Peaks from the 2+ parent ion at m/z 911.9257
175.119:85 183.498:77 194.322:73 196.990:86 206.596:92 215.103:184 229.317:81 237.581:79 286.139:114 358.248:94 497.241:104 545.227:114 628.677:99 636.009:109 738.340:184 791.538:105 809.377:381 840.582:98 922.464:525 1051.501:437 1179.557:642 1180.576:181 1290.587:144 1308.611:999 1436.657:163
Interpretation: VDATQEQELAES(+27.99)YGVR
Conf.: 85%
PTMs: formylation on S12
Molecular formula: C76H119N21O31
Calculated monoisotopic mass: 1821.8381 Da
Precursor mass error: -0.7 ppm
Cleavages seen: 10 of 15
Precursor neutral mass: 1821.837 Da
Residues whose order the peaks leave open: V1-D2, E11-V15
Labelled peaks: {"y1": 175.119, "b2": 215.103, "b3": 286.139, "b5-H2O": 497.241, "y6": 738.340, "y7": 809.377, "y8": 922.464, "y9": 1051.501, "y10": 1179.557, "y11-H2O": 1290.587, "y11": 1308.611, "y12": 1436.657}

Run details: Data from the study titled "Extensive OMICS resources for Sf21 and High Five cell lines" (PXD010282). The study's record names Spodoptera frugiperda and Trichoplusia ni. Conditions of this sample: strain: High Five; material: cells; extract: tryptic peptides, high pH reversed-phase prefractionated; method: MaxQuant Andromeda peak list, HCD FTMS. Proteolysis was carried out with trypsin. Charge deconvolution was applied to those fragments whose charge was readable.